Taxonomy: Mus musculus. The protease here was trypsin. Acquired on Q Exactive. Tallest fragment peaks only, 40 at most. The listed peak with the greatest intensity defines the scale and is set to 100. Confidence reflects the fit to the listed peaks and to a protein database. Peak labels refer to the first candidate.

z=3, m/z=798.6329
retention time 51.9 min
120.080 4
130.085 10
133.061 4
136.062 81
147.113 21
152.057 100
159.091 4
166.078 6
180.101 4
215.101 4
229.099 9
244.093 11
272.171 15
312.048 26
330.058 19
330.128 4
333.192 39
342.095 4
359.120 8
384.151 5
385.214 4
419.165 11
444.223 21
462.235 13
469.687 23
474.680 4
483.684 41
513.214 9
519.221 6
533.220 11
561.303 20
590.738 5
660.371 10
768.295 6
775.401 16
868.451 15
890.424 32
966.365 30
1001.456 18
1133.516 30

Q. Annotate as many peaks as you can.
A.
* 147.11 = y1
* 333.19 = y2
* 462.24 = y3
* 561.30 = y4
* 660.37 = y5
* 775.40 = y6
* 890.42 = y7
* 1133.52 = y9
* 513.21 = b4
* 130.09 = y1-NH3
* 444.22 = y3-H2O
* 1001.46 = y8-NH3
* 768.30 = b7-H3PO4
* 330.13 = internal DDV
* 359.12 = internal DQD
* 159.09 = immonium W

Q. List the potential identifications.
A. LM[+15.9949]HDAS[+79.9663]DS[+79.9663]EVDQDDVVEWK
Est. probability: 99%
Other candidates: nothing close